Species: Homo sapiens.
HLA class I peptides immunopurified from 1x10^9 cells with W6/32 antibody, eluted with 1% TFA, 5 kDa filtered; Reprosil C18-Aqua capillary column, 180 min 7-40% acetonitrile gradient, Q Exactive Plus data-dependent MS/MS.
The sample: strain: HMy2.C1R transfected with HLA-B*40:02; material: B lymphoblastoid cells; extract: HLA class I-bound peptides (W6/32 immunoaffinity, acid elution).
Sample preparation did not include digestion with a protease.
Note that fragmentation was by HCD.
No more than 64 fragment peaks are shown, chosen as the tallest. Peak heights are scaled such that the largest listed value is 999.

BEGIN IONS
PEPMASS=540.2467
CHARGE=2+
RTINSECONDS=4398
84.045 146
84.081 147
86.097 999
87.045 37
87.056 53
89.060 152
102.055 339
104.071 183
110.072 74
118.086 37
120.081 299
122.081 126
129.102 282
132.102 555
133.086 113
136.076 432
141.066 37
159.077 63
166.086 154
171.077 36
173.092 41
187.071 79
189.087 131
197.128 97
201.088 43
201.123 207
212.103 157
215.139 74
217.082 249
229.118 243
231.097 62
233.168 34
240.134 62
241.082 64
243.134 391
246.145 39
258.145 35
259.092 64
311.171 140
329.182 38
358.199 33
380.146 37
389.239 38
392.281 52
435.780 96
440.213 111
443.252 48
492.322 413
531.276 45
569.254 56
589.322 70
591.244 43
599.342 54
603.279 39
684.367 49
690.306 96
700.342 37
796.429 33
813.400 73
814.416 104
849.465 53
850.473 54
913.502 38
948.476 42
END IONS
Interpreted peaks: 84.045 -> immonium E-H2O, 86.097 -> immonium L/I, 87.056 -> immonium N, 102.055 -> immonium E, 132.102 -> y1+, 136.076 -> immonium Y, 189.087 -> a2+, 217.082 -> b2+, 243.134 -> y2-H2O+, 311.171 -> int(PNV), 380.146 -> b3+, 440.213 -> int(PNVE), 569.254 -> int(PNVEE), 591.244 -> b5+, 690.306 -> b6+, 700.342 -> y6+
Possible peptides:
#1 SEYPNVEEL (prob. 95%)
Elemental formula: C47H70N10O19 | Calculated monoisotopic mass: 1078.4819 Da | Precursor mass error: -2.8 ppm | Bond coverage: 5 of 8 | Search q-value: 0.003 | Protein match: Rho guanine nucleotide exchange factor 12 (ARHGEF12, Q9NZN5) | Protein positions: 1002-1010 | Measured neutral mass: 1078.479 Da | Order not fixed by the main ion series: S1-E2, P4-N5